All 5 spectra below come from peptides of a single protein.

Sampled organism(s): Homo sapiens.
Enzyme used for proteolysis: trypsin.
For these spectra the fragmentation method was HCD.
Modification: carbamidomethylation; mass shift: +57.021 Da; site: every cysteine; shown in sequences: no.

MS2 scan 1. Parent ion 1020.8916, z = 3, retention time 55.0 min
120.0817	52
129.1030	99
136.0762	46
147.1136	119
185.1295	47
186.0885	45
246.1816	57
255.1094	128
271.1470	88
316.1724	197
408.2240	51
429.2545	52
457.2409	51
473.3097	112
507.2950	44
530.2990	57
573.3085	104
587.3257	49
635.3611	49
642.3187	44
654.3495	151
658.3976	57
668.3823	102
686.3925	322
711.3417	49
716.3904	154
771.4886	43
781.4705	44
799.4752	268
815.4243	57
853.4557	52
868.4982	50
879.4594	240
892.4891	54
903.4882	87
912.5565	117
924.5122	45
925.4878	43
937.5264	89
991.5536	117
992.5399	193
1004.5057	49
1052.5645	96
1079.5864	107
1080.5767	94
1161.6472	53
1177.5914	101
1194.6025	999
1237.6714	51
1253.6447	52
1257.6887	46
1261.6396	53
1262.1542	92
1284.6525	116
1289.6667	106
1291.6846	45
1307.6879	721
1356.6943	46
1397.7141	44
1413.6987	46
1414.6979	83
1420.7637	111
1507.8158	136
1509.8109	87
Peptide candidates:
- LAMLTGVLLANGTLNASILN(deam)SLYNENLVK, probability 99%
Annotation:
y1: 147.1136
y2: 246.1816
y4: 473.3097
y6: 716.3904
y7: 879.4594
y8: 992.5399
y9: 1079.5864
y10: 1194.6025
y11: 1307.6879
y11++: 654.3495
y12: 1420.7637
y13: 1507.8158
y16++: 903.4882
y23++: 1237.6714
b2: 185.1295
b3: 316.1724
b4: 429.2545
b5: 530.2990
b6: 587.3257
b7: 686.3925
b8: 799.4752
b9: 912.5565
y1-H2O: 129.1030
y10-NH3: 1177.5914
y11-H2O: 1289.6667
y24-NH3++: 1257.6887
b7-H2O: 668.3823
b8-H2O: 781.4705
a7: 658.3976
internal-AN: 186.0885
immonium Y: 136.0762

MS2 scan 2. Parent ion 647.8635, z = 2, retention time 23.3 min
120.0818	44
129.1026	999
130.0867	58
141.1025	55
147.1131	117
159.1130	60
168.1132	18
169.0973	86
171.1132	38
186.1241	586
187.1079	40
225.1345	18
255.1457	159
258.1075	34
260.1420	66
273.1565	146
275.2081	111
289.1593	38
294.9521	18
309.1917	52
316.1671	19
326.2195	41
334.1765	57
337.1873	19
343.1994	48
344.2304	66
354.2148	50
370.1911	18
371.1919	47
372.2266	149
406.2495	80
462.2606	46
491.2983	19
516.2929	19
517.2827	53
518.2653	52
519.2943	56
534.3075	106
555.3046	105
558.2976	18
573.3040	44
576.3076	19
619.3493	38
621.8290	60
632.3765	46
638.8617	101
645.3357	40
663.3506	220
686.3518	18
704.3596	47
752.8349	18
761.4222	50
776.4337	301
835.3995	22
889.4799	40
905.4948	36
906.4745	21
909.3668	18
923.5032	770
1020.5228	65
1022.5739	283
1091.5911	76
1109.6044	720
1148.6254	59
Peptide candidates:
- GKSVFLEQMKK, probability 99%
Annotation:
y1: 147.1131
y2: 275.2081
y3: 406.2495
y4: 534.3075
y5: 663.3506
y6: 776.4337
y7: 923.5032
y7++: 462.2606
y8: 1022.5739
y9: 1109.6044
y9++: 555.3046
y10++: 619.3493
b2: 186.1241
b3: 273.1565
b4: 372.2266
b5: 519.2943
b6: 632.3765
b7: 761.4222
b8: 889.4799
b9: 1020.5228
b10: 1148.6254
y1-H2O: 129.1026
y1-NH3: 130.0867
y4-NH3: 517.2827
y5-H2O: 645.3357
y7-H2O: 905.4948
y7-NH3: 906.4745
y9-H2O: 1091.5911
b2-H2O: 168.1132
b2-NH3: 169.0973
b3-H2O: 255.1457
b4-H2O: 354.2148
a4: 344.2304
a5: 491.2983
precursor-H2O++: 638.8617
internal-SV-CO: 159.1130
internal-SV: 187.1079
internal-EQ: 258.1075
internal-MK: 260.1420
internal-SVF-H2O: 316.1671
internal-SVF: 334.1765
internal-LEQ: 371.1919
internal-FLEQ: 518.2653
immonium F: 120.0818

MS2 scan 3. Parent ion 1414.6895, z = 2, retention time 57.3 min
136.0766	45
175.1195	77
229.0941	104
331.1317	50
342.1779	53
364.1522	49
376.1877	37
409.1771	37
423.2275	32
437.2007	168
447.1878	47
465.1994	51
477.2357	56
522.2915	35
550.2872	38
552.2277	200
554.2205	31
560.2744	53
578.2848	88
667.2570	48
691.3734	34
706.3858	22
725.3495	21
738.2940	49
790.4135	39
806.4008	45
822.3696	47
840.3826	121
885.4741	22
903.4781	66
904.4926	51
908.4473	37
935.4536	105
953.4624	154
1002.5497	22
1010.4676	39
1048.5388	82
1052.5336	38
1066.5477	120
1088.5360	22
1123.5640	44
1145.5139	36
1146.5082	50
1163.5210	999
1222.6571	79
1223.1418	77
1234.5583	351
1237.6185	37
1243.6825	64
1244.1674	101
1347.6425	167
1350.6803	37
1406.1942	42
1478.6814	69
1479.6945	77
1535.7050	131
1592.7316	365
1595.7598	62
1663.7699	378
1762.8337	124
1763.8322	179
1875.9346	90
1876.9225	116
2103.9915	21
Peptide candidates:
- YAETLFDILVAGGMLAPGGTLADDMMR, probability 99%
Annotation:
y1: 175.1195
y3: 437.2007
y4: 552.2277
y5: 667.2570
y6: 738.2940
y11: 1163.5210
y12: 1234.5583
y13: 1347.6425
y14: 1478.6814
y15: 1535.7050
y16: 1592.7316
y17: 1663.7699
y18: 1762.8337
y19: 1875.9346
b3: 364.1522
b4: 465.1994
b5: 578.2848
b6: 725.3495
b7: 840.3826
b8: 953.4624
b9: 1066.5477
y11-H2O: 1145.5139
y11-NH3: 1146.5082
b4-H2O: 447.1878
b5-H2O: 560.2744
b7-H2O: 822.3696
b8-H2O: 935.4536
b9-H2O: 1048.5388
a5: 550.2872
internal-LFD: 376.1877
internal-TLFD: 477.2357
immonium Y: 136.0766
y14 13C: 1479.6945
y18 13C: 1763.8322
y19 13C: 1876.9225

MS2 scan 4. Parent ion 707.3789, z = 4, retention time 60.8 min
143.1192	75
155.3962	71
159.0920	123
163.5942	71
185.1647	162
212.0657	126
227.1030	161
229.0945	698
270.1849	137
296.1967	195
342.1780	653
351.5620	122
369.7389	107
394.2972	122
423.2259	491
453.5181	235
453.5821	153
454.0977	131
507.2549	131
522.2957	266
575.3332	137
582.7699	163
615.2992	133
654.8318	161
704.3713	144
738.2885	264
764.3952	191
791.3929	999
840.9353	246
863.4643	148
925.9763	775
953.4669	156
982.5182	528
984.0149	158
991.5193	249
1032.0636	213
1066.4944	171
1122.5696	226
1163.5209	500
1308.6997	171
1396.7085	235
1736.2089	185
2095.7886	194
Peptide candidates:
- NNIPEPVVIGIVWSSVMSTVEWNKK, probability 99%
Annotation:
y4: 575.3332
y5: 704.3713
y8: 991.5193
y9: 1122.5696
y11++: 654.8318
y13++: 791.3929
y14++: 840.9353
y16++: 925.9763
y17++: 982.5182
y18++: 1032.0636
b2: 229.0945
b3: 342.1780
b7: 764.3952
b8: 863.4643
b2-NH3: 212.0657
internal-PE: 227.1030
internal-PVV: 296.1967
internal-PEPV: 423.2259
internal-PEPVV: 522.2957
immonium W: 159.0920

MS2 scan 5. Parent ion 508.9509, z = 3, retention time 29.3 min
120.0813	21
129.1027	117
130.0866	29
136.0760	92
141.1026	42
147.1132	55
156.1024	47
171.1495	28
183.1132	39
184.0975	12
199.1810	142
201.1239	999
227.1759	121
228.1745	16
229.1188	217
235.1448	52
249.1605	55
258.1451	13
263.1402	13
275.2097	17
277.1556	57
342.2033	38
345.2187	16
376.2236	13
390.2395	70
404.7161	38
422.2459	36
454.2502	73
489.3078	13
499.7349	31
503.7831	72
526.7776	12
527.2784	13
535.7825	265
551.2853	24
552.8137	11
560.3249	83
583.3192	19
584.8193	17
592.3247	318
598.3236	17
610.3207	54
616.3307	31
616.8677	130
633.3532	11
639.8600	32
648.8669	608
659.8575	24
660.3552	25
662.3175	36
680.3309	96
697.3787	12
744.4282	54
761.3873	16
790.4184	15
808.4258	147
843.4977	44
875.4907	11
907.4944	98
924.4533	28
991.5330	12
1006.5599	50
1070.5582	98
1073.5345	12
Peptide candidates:
- DIILYVKEEM(ox)KK, probability 99%
Annotation:
y1: 147.1132
y2: 275.2097
y3: 422.2459
y4: 551.2853
y5: 680.3309
y6: 808.4258
y6++: 404.7161
y7: 907.4944
y7++: 454.2502
y8: 1070.5582
y8++: 535.7825
y9++: 592.3247
y10++: 648.8669
b2: 229.1188
b3: 342.2033
y1-H2O: 129.1027
y1-NH3: 130.0866
y5-CH4SO: 616.3307
y5-H2O: 662.3175
y6-CH4SO: 744.4282
y6-H2O: 790.4184
y7-CH4SO: 843.4977
y8-CH4SO: 1006.5599
y8-CH4SO++: 503.7831
y8-H2O++: 526.7776
y9-CH4SO++: 560.3249
y9-H2O++: 583.3192
y10-CH4SO++: 616.8677
y10-H2O++: 639.8600
a2: 201.1239
internal-II-CO: 199.1810
internal-II: 227.1759
internal-YV-CO: 235.1448
internal-LY-CO: 249.1605
internal-KE: 258.1451
internal-YV: 263.1402
internal-LY: 277.1556
internal-LYV: 376.2236
internal-ILY: 390.2395
internal-ILYV: 489.3078
immonium Y: 136.0760
y8-H2O++ 13C: 527.2784

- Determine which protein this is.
  eIF5-mimic protein 2 (BZW1, Q7L1Q6).

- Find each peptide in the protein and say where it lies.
  YAETLFDILVAGGMLAPGGTLADDMMR (66-92), LAMLTGVLLANGTLNASILNSLYNENLVK (150-178), DIILYVKEEMKK (273-284), NNIPEPVVIGIVWSSVMSTVEWNKK (285-309), GKSVFLEQMKK (389-399).

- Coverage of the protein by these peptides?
  Coverage: 104 of 419 residues, 25%.